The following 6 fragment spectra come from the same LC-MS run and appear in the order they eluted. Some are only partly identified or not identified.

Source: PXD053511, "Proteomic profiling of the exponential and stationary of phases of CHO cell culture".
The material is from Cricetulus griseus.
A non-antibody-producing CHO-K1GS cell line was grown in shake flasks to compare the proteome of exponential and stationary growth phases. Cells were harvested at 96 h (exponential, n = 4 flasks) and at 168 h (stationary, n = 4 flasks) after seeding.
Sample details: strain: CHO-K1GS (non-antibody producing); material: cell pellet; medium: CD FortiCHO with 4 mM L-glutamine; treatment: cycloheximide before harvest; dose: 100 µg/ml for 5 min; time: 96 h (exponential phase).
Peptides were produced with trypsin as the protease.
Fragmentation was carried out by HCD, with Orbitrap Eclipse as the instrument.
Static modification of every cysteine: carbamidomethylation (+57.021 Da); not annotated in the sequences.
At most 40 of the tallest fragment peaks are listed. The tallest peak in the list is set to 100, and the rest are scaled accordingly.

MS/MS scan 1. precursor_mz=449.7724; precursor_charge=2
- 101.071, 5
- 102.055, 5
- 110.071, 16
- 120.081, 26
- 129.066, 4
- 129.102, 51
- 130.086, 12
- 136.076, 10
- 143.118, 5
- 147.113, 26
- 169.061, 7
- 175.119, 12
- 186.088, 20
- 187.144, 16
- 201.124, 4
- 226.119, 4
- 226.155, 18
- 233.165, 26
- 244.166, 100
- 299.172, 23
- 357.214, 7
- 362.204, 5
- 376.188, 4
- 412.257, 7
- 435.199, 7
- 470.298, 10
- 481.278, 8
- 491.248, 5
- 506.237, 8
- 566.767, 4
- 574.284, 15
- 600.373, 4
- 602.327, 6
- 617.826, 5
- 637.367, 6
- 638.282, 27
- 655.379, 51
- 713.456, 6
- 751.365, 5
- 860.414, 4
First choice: GQLLKDPK (99%)
Assigned peaks:
147.11 → y1
244.17 → y2
600.37 → y5
713.46 → y6
186.09 → b2
299.17 → b3
412.26 → b4
655.38 → b6
129.10 → y1-H2O
130.09 → y1-NH3
226.16 → y2-H2O
169.06 → b2-NH3
637.37 → b6-H2O
357.21 → LKD internal
470.30 → LLKD internal
101.07 → immonium Q

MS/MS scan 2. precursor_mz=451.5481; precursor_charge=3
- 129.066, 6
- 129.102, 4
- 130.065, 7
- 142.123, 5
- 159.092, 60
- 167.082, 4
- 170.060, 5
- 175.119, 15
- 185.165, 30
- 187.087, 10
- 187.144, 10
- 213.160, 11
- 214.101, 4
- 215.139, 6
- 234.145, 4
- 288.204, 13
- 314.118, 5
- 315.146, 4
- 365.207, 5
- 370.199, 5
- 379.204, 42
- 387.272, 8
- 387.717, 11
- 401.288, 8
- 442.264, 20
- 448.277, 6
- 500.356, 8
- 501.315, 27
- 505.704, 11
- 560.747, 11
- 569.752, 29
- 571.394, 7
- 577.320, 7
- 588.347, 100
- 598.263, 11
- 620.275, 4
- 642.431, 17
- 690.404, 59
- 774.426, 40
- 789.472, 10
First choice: LTPEEEEILNK plus a calcium ion in place of two protons (+37.947 Da), site not determined (25%)
Assigned peaks:
569.75 → y9++
620.28 → y10++
215.14 → b2
129.10 → y1-H2O
560.75 → y9-H2O++
187.14 → a2

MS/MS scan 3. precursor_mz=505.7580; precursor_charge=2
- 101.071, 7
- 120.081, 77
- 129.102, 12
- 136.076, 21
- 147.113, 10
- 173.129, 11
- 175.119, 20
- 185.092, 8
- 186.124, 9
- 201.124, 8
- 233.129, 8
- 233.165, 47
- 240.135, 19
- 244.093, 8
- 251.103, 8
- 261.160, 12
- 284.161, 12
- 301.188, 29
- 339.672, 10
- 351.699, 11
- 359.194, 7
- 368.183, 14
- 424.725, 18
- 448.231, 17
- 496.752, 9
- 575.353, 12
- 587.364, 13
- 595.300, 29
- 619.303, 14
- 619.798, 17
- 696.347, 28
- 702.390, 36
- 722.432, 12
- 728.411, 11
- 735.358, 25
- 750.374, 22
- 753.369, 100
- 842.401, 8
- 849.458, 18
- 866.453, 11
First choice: GSLGTFSWR (99%)
Assigned peaks:
175.12 → y1
448.23 → y3
595.30 → y4
696.35 → y5
753.37 → y6
866.45 → y7
339.67 → y5-H2O++
735.36 → y6-H2O
368.18 → y6-H2O++
424.73 → y7-H2O++
240.14 → b3-H2O
496.75 → parent-H2O++
173.13 → SL-CO internal
201.12 → SL internal
359.19 → SLGT internal
120.08 → immonium F

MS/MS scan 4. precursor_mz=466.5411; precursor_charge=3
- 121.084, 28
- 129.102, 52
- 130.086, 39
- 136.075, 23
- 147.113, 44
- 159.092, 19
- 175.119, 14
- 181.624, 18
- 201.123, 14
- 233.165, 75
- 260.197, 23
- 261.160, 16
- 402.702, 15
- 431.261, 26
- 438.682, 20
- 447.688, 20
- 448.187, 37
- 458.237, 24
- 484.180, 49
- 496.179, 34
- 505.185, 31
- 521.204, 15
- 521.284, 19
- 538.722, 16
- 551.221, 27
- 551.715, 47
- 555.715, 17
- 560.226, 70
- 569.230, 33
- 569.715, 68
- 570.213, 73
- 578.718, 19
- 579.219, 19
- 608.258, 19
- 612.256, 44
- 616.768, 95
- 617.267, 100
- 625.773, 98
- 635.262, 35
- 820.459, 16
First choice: FLQDYFDGNLK, carrying a calcium ion in place of two protons (+37.947 Da) at an undetermined site (90%)
Assigned peaks:
147.11 → y1
260.20 → y2
431.26 → y4
447.69 → y7++
569.23 → y9++
625.77 → y10++
261.16 → b2
129.10 → y1-H2O
130.09 → y1-NH3
438.68 → y7-H2O++
560.23 → y9-H2O++
616.77 → y10-H2O++
233.17 → a2
136.08 → immonium Y
617.27 → y10-H2O++ 13C

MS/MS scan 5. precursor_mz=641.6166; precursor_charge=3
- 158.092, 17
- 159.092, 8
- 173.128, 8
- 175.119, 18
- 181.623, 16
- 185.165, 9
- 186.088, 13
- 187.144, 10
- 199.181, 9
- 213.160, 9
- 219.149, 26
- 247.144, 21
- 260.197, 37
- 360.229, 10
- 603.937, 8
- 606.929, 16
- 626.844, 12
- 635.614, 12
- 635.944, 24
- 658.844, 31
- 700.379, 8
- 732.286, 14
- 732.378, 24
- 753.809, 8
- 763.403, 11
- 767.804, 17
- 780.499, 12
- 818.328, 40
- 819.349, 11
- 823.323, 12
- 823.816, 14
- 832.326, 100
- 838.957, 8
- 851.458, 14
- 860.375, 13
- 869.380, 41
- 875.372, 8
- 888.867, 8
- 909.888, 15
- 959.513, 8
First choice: none found

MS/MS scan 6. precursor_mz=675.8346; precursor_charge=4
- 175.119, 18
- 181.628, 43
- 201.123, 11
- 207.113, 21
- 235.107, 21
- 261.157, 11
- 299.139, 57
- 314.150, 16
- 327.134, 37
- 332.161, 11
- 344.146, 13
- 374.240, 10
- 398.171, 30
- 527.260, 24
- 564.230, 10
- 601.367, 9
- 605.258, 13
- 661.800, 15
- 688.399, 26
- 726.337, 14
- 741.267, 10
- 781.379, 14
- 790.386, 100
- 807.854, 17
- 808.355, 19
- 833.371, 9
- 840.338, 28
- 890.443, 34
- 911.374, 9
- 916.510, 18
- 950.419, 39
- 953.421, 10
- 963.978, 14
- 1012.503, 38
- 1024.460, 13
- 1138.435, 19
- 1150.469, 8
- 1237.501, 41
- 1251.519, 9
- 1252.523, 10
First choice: YAIDDVPFSIPAASEVADLSNIINK + a calcium ion in place of two protons (+37.947 Da) (site open) (40%)
Assigned peaks:
261.16 → y2
374.24 → y3
601.37 → y5
688.40 → y6
916.51 → y8
790.39 → y15++
890.44 → y17++
963.98 → y18++
1012.50 → y19++
235.11 → b2
781.38 → y15-H2O++
207.11 → a2
314.15 → PFS-H2O internal
332.16 → PFS internal
344.15 → IDD internal